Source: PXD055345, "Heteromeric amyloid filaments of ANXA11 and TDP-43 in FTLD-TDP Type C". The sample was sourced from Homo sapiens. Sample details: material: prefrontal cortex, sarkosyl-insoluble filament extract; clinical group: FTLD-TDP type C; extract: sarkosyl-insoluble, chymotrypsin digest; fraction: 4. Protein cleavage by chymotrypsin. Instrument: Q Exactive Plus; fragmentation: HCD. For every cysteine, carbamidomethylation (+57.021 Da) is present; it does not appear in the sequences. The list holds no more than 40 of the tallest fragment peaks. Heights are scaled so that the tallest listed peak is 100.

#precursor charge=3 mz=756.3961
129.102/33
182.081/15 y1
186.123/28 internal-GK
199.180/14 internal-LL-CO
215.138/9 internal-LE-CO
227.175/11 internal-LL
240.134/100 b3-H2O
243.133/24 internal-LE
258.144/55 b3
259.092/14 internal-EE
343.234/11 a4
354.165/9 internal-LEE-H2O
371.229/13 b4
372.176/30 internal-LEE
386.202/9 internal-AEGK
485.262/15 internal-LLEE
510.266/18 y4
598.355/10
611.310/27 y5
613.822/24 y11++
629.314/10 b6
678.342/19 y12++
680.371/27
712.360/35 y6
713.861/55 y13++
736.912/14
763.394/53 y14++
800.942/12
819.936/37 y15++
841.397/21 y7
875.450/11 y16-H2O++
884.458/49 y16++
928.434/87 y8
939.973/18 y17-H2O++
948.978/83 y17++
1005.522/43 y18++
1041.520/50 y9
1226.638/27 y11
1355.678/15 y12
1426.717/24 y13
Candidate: GSLLEELVAEGKISETTARTY, probability 0.99
PTMs: none
Calculated mass: 2266.1693 Da
Precursor mass error: -1.2 ppm
Protein's organism: Homo sapiens
Neutral mass: 2266.166 Da
Order taken from the database: G1-L3, G11-K12, A18-T20